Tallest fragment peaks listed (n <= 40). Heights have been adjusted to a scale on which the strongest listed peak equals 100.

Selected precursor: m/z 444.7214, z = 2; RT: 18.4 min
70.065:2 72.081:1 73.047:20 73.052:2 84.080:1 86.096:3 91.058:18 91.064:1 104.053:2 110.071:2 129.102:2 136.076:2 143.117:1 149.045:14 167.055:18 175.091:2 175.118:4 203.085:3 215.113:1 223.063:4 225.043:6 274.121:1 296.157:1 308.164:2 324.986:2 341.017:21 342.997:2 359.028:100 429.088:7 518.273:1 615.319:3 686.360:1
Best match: MAAPSQQR
Confidence: 90%
Mods: none
Elemental formula: C35H61N13O12S
Calculated monoisotopic mass: 887.4283 Da
Bonds covered: 4 of 7
Protein's organism: Homo sapiens
Explained peaks: [(70.065, "immonium P"), (104.053, "immonium M"), (175.091, "a2"), (175.118, "y1"), (203.085, "b2"), (274.121, "b3"), (308.164, "y5 2+"), (518.273, "y4"), (615.319, "y5"), (686.360, "y6")]

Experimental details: The sample was sourced from Homo sapiens. The sample: strain: HEK293; material: cell lysate; extract: GFP-Trap affinity pull-down. Proteolytic enzyme: trypsin. The measurements used Q Exactive HF-X as the mass spectrometer and HCD for fragmentation.